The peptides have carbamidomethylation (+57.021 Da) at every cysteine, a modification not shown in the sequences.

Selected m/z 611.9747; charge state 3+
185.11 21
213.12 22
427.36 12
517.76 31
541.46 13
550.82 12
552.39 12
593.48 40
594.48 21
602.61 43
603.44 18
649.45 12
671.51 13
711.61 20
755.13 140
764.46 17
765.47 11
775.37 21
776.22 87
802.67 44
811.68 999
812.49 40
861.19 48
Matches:
1. IVISDK[+8.0142]GDSFDYETTK[+8.0142]	high
Modified residues: a heavy SILAC label on K6 and a heavy SILAC label on K16 | Chemical formula: C68[13C]12H124N14[15N]4O30 | Calculated monoisotopic mass: 1832.9015 Da | Mass error: +0.4 ppm | Explained intensity: 77% | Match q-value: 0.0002 | From protein: Serine-protein kinase RsbW (rsbW, A6QIR1) | Order taken from the database: S4-D11, Y12-K16
Fragment assignments:
m/z 185.11: a2
m/z 213.12: b2
m/z 593.48: b11++
m/z 755.13: y13++
m/z 802.67: y14-H2O++
m/z 811.68: y14++
m/z 861.19: y15++

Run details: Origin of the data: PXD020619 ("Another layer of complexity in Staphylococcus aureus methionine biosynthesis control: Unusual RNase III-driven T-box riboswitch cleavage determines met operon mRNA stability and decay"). The sample derives from Staphylococcus aureus subsp. aureus str. Newman. Conditions of this sample: strain: Newman; material: cells; medium: chemically defined medium without methionine; treatment: methionine addition after methionine deprivation; dose: 10 mM methionine. Proteins were digested with trypsin. Fragment tolerance: 0.5 m/z.